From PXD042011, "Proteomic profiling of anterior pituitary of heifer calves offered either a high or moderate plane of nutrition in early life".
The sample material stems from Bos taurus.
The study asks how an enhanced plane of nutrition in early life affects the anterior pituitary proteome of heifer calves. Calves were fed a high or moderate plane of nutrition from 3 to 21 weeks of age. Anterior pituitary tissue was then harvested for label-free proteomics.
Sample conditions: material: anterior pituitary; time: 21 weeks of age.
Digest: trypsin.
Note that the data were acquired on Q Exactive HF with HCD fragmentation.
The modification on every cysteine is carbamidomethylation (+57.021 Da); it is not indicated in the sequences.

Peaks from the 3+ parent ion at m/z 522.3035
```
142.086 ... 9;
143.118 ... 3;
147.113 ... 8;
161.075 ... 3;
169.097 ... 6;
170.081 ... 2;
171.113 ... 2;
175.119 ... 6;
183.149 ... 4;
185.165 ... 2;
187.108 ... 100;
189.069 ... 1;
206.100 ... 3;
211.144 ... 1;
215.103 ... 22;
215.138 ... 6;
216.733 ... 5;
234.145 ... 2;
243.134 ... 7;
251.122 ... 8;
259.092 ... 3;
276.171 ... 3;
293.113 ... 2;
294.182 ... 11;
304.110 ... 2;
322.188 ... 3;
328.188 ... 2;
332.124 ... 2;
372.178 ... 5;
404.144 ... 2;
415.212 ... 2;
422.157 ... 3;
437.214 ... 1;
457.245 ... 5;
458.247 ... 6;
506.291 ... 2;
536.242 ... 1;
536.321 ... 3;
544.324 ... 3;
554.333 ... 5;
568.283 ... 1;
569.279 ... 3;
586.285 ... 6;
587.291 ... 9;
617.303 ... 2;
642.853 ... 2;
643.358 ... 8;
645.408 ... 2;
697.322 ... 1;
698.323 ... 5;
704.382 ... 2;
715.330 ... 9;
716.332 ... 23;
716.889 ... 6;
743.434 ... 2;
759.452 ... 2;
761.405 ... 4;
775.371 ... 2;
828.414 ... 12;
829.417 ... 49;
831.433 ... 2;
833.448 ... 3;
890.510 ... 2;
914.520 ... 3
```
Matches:
#1 AGKPLSPPLDEILSK, probability 90%
Modified residues: none
Calculated monoisotopic mass: 1563.8872 Da
Matched intensity: 7%
Bonds covered: 5 of 14
Source protein: Elastin microfibril interfacer 3 (EMILIN3, F1N2E4)
Observed mass: 1563.889 Da
Order taken from the database: A1-S6, P8-L9, D10-L13
Marked peaks:
```
142.086 ... 9 [n/a];
143.118 ... 3 [n/a];
147.113 ... 8 [y1];
161.075 ... 3 [n/a];
169.097 ... 6 [b4-NH3 2+];
170.081 ... 2 [n/a];
171.113 ... 2 [n/a];
175.119 ... 6 [n/a];
183.149 ... 4 [n/a];
185.165 ... 2 [n/a];
187.108 ... 100 [n/a];
189.069 ... 1 [n/a];
206.100 ... 3 [n/a];
211.144 ... 1 [n/a];
215.103 ... 22 [n/a];
215.138 ... 6 [n/a];
216.733 ... 5 [n/a];
234.145 ... 2 [y2];
243.134 ... 7 [n/a];
251.122 ... 8 [n/a];
259.092 ... 3 [n/a];
276.171 ... 3 [n/a];
293.113 ... 2 [n/a];
294.182 ... 11 [n/a];
304.110 ... 2 [n/a];
322.188 ... 3 [n/a];
328.188 ... 2 [n/a];
332.124 ... 2 [n/a];
372.178 ... 5 [n/a];
404.144 ... 2 [n/a];
415.212 ... 2 [n/a];
422.157 ... 3 [n/a];
437.214 ... 1 [n/a];
457.245 ... 5 [n/a];
458.247 ... 6 [n/a];
506.291 ... 2 [y9 2+];
536.242 ... 1 [n/a];
536.321 ... 3 [b6-H2O];
544.324 ... 3 [n/a];
554.333 ... 5 [b6];
568.283 ... 1 [n/a];
569.279 ... 3 [n/a];
586.285 ... 6 [n/a];
587.291 ... 9 [n/a];
617.303 ... 2 [n/a];
642.853 ... 2 [n/a];
643.358 ... 8 [n/a];
645.408 ... 2 [n/a];
697.322 ... 1 [n/a];
698.323 ... 5 [n/a];
704.382 ... 2 [y6];
715.330 ... 9 [n/a];
716.332 ... 23 [n/a];
716.889 ... 6 [n/a];
743.434 ... 2 [n/a];
759.452 ... 2 [n/a];
761.405 ... 4 [n/a];
775.371 ... 2 [n/a];
828.414 ... 12 [n/a];
829.417 ... 49 [n/a];
831.433 ... 2 [n/a];
833.448 ... 3 [n/a];
890.510 ... 2 [n/a];
914.520 ... 3 [y8]
```
Likely co-fragmented peptide: DVIEEYFK, charge 2, m/z 521.76; its peaks: b2 215.103, y2 294.182, b3 328.188, y3 457.245, y4 586.285, y5 715.330, y6 828.414